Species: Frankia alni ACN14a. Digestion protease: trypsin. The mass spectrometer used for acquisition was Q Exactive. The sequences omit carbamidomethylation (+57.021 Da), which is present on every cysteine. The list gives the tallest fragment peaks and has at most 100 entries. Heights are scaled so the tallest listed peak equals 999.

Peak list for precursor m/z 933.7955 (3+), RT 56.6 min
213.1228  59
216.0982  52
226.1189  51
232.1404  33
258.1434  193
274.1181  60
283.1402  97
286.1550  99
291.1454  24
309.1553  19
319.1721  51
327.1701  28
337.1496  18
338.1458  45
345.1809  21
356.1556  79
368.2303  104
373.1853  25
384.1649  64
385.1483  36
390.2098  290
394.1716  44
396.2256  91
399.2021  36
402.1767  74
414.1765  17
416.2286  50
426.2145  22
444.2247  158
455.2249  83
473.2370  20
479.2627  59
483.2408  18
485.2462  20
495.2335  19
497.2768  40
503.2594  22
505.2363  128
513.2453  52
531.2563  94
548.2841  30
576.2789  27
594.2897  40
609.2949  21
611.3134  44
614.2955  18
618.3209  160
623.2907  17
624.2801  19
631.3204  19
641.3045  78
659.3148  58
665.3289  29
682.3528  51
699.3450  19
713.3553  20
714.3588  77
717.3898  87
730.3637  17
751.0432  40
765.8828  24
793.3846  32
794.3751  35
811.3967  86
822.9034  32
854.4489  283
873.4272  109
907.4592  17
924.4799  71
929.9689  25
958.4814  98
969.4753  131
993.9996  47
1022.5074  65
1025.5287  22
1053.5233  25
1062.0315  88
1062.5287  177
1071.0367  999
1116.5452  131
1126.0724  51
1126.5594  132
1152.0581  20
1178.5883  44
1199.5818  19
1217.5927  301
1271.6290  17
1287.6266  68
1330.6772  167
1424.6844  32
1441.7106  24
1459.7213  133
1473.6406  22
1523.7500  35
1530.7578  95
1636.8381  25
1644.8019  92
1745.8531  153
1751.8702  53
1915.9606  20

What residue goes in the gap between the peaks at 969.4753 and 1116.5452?
Gap: 147.0699 | Match: phenylalanine (F) | Residue mass: 147.0684

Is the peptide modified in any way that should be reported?
None to report.

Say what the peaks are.
232.1404 is y2+, 319.1721 is y3+, 390.2098 is y4+, 505.2363 is y5+, 618.3209 is y6+, 717.3898 is y7+, 854.4489 is y8+, 969.4753 is y9+, 485.2462 is y9++, 1116.5452 is y10+, 1217.5927 is y11+, 609.2949 is y11++, 1330.6772 is y12+, 1459.7213 is y13+, 730.3637 is y13++, 1530.7578 is y14+, 765.8828 is y14++, 1644.8019 is y15+, 822.9034 is y15++, 1745.8531 is y16+, 873.4272 is y16++, 929.9689 is y17++, 1915.9606 is y18+, 958.4814 is y18++, 993.9996 is y19++, 1022.5074 is y20++, 1071.0367 is y21++, 1178.5883 is y23++, 1271.6290 is y24++, 258.1434 is b3+, 444.2247 is b4+, 531.2563 is b5+, 659.3148 is b6+, 373.1853 is y4-NH3+, 1199.5818 is y11-H2O+, 1441.7106 is y13-H2O+, 1062.0315 is y21-H2O++, 1062.5287 is y21-NH3++, 1126.5594 is y22-NH3++, 426.2145 is b4-H2O+, 513.2453 is b5-H2O+, 641.3045 is b6-H2O+, 416.2286 is a4+, 503.2594 is a5+, 631.3204 is a6+, 216.0982 is internal SQ, 226.1189 is internal QP, 274.1181 is internal WS, 283.1402 is internal QPG, 286.1550 is internal VW, 384.1649 is internal WSQ-H2O, 396.2256 is internal PGAGI, 402.1767 is internal WSQ

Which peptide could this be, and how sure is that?
SAVWSQPGAGITNAEITFDHVIDASGR
P(correct): 99%